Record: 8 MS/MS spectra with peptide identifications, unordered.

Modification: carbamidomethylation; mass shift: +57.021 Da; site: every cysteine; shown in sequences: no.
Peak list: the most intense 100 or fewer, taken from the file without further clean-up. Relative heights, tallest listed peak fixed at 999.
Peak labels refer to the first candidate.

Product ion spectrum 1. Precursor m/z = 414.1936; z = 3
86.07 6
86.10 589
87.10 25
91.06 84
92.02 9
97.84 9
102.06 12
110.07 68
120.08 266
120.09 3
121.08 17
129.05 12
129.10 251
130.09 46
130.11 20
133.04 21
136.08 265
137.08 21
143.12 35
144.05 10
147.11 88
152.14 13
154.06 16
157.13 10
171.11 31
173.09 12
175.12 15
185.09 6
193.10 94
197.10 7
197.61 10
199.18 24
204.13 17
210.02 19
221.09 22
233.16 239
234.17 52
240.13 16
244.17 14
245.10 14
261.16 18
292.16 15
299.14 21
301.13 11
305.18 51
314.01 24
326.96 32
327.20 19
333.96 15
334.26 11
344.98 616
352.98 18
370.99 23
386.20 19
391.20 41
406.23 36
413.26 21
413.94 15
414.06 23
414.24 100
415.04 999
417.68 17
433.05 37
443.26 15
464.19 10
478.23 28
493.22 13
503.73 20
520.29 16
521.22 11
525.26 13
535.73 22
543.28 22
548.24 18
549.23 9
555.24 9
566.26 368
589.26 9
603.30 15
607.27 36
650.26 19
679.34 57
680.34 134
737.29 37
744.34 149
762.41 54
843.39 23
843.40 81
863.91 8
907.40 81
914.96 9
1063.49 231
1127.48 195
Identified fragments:
147.11 y1
391.20 y3
478.23 y4
607.27 y5
744.34 y6
907.40 y7
535.73 y8++
1127.48 y9
171.11 b2
129.10 y1-H2O
130.09 y1-NH3
327.20 y3-CH4SO
543.28 y5-CH4SO
589.26 y5-H2O
680.34 y6-CH4SO
843.40 y7-CH4SO
503.73 y8-CH4SO++
1063.49 y9-CH4SO
555.24 y9-H2O++
143.12 a2
464.19 YYH internal
86.10 immonium L/I
102.06 immonium E
110.07 immonium H
136.08 immonium Y
87.10 immonium L/I 13C
130.11 y1-H2O 13C
137.08 immonium Y 13C
Peptide: LGYYHESPM(+15.99)K 0.98
Monoisotopic mass: 1239.5594 Da
Error: -0.4 ppm
Bond coverage: 8 of 9

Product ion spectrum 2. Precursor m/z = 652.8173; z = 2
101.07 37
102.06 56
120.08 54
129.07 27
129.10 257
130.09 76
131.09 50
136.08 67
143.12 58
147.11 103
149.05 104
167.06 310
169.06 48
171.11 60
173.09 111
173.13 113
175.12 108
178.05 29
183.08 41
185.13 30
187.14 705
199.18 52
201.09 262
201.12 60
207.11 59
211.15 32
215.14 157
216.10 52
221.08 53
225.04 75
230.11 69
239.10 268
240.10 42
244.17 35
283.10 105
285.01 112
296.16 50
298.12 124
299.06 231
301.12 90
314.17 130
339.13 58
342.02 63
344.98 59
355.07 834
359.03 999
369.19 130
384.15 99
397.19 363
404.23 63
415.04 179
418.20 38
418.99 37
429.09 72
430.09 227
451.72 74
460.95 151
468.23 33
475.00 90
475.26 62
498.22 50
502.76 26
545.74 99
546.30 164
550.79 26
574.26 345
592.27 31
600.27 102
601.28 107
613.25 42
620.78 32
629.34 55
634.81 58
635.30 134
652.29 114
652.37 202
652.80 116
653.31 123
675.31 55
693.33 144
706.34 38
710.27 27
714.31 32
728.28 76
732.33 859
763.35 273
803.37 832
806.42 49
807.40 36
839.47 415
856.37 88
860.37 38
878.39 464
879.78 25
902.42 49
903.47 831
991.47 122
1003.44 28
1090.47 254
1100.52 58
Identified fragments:
175.12 y1
404.23 y4
475.26 y5
546.30 y6
693.33 y7
806.42 y8
903.47 y9
502.76 y10++
301.12 b3
629.34 y7-CH4SO
839.47 y9-CH4SO
550.79 y11-H2O++
169.06 b2-H2O
283.10 b3-H2O
384.15 b4-H2O
102.06 a1
Peptide: EGNTPLM(+15.99)AAASAR 0.90
Monoisotopic mass: 1303.6190 Da
Error: +0.8 ppm
Bond coverage: 8 of 12

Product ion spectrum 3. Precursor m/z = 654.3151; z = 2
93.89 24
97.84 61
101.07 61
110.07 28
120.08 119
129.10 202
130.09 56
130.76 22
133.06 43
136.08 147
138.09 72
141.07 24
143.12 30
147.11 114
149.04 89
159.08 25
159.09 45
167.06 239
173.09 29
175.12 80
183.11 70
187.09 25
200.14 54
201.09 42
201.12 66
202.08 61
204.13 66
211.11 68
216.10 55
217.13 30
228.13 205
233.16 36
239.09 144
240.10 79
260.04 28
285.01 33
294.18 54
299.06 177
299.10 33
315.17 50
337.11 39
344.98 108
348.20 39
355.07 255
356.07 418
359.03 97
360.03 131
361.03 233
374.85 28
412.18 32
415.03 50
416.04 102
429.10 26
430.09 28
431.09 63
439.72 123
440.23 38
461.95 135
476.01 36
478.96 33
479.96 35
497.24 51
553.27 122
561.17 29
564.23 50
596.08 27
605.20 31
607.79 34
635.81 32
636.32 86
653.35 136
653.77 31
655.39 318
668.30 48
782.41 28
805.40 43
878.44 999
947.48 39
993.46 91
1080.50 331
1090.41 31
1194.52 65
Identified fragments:
175.12 y1
553.27 y4
668.30 y5
878.44 y7
439.72 y7++
993.46 y8
497.24 y8++
1080.50 y9
1194.52 y10
228.13 b2
315.17 b3
211.11 b2-NH3
412.18 b4-H2O
200.14 a2
136.08 immonium Y
Peptide: INSDPLDNYTR 0.99
Monoisotopic mass: 1306.6153 Da
Error: +0.2 ppm
Bond coverage: 7 of 10

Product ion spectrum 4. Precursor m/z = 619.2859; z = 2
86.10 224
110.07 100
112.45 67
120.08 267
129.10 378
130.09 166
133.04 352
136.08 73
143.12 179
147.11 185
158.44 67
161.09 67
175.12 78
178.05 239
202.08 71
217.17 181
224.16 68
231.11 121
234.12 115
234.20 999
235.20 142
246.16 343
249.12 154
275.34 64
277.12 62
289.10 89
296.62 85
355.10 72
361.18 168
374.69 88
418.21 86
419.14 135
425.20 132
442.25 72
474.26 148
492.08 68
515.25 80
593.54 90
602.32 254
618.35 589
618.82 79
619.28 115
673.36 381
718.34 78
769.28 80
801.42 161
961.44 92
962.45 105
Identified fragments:
175.12 y1
246.16 y2
361.18 y3
474.26 y4
602.32 y5
673.36 y6
801.42 y7
961.44 y8
277.12 b2
419.14 b3-H2O
249.12 a2
86.10 immonium L/I
120.08 immonium F
133.04 immonium C(cam)
962.45 y8 13C
Peptide: EFCQAQLDAR 0.99
Monoisotopic mass: 1236.5557 Da
Error: +1.2 ppm
Bond coverage: 8 of 9

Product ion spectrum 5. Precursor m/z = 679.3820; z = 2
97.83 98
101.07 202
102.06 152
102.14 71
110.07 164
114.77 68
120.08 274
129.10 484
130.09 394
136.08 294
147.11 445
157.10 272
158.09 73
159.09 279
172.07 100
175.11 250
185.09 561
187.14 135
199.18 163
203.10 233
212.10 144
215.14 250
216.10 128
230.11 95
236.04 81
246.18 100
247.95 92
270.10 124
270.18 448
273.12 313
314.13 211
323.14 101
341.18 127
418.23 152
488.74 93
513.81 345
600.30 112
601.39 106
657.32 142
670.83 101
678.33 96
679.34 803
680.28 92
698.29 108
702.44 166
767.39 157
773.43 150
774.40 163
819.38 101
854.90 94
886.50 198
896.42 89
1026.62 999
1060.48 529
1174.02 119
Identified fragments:
147.11 y1
246.18 y2
601.39 y5
702.44 y6
1026.62 y9
513.81 y9++
203.10 b2
129.10 y1-H2O
130.09 y1-NH3
185.09 b2-H2O
314.13 b3-H2O
175.11 a2
102.06 immonium E
Peptide: TTEPNLTIEIVK 0.99
Monoisotopic mass: 1356.7500 Da
Error: -0.4 ppm
Bond coverage: 6 of 11

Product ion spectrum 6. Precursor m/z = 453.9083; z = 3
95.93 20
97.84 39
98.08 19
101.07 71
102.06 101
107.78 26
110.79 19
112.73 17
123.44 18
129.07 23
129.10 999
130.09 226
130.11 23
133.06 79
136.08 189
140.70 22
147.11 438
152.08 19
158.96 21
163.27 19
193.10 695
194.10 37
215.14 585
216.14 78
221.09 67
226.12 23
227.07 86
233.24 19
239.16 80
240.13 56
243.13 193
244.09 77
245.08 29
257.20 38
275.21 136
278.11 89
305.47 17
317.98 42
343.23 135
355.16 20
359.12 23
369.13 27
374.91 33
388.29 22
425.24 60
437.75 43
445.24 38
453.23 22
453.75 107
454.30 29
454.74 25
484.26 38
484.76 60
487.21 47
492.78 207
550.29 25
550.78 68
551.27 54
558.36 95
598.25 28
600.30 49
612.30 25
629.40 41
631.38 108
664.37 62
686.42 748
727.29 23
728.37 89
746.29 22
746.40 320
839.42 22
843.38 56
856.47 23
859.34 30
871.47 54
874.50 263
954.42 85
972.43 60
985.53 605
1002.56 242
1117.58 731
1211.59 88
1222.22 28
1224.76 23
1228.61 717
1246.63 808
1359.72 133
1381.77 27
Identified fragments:
147.11 y1
275.21 y2
388.29 y3
631.38 y5
746.40 y6
874.50 y7
437.75 y7++
1002.56 y8
1117.58 y9
1246.63 y10
243.13 b2
972.43 b8
129.10 y1-H2O
130.09 y1-NH3
257.20 y2-H2O
985.53 y8-NH3
492.78 y8-H2O++
550.29 y9-H2O++
550.78 y9-NH3++
1228.61 y10-H2O
954.42 b8-H2O
215.14 a2
227.07 ED-H2O internal
244.09 DQ internal
245.08 ED internal
359.12 DEN internal
487.21 DQKD internal
101.07 immonium Q
102.06 immonium E
130.11 y1-H2O 13C
Peptide: LEDQKDENIKK 0.99
Monoisotopic mass: 1358.7042 Da
Error: -0.8 ppm
Bond coverage: 9 of 10

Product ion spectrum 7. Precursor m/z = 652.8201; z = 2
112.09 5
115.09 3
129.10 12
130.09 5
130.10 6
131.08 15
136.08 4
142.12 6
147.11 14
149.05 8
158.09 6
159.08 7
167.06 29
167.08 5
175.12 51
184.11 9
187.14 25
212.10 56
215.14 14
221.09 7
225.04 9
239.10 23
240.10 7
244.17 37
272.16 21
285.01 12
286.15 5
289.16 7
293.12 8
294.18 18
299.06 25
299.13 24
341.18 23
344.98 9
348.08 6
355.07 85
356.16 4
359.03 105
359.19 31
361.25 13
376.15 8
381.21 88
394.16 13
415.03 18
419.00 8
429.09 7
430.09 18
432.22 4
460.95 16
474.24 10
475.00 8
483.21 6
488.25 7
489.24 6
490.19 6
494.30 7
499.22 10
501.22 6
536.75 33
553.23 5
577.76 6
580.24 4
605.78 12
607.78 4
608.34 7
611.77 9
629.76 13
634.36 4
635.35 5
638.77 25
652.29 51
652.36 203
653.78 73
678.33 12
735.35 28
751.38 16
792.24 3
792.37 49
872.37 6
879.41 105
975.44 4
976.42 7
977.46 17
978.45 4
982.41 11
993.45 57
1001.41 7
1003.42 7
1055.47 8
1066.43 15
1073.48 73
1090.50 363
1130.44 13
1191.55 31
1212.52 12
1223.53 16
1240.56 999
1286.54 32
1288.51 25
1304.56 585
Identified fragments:
175.12 y1
289.16 y2
474.24 y4
678.33 y6
735.35 y7
792.37 y8
879.41 y9
993.45 y10
1090.50 y11
1191.55 y12
215.14 b2
158.09 y1-NH3
975.44 y10-H2O
976.42 y10-NH3
1073.48 y11-NH3
536.75 y11-H2O++
294.18 b3-H2O
187.14 a2
299.13 PNS internal
356.16 PNSG internal
Peptide: ITPNSGGGFNANR 0.99
Monoisotopic mass: 1303.6269 Da
Error: -1.0 ppm
Bond coverage: 10 of 12

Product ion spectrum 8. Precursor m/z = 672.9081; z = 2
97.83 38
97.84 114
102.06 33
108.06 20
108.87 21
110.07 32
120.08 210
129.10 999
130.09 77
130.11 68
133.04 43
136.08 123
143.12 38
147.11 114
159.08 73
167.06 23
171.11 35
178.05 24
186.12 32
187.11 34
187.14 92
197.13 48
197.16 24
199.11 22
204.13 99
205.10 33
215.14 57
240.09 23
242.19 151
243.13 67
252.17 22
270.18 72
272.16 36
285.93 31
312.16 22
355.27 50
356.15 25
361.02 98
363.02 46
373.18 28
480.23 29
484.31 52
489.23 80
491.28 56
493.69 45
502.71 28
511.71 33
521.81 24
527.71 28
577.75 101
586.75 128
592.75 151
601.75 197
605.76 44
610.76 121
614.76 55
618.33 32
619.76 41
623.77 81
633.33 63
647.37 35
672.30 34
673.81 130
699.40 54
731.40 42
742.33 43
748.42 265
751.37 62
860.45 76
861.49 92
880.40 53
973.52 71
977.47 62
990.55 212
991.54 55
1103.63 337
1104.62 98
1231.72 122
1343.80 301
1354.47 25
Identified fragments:
147.11 y1
204.13 y2
491.28 y5
647.37 y7
748.42 y8
861.49 y9
990.55 y10
1103.63 y11
1231.72 y12
242.19 b2
355.27 b3
484.31 b4
521.81 b10++
129.10 y1-H2O
130.09 y1-NH3
186.12 y2-H2O
187.11 y2-NH3
731.40 y8-NH3
973.52 y10-NH3
272.16 ITG internal
102.06 immonium E
130.11 y1-H2O 13C
Peptide: IKIEITGVSTVGK 0.99
Monoisotopic mass: 1343.8024 Da
Error: -0.6 ppm
Bond coverage: 10 of 12

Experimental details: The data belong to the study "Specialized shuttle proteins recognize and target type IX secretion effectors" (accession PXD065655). The sample under study is from Flavobacterium johnsoniae. Proteins were proteolysed with trypsin. Run on Q Exactive Plus. Fragments with a clear isotope pattern were recalculated as singly charged ions.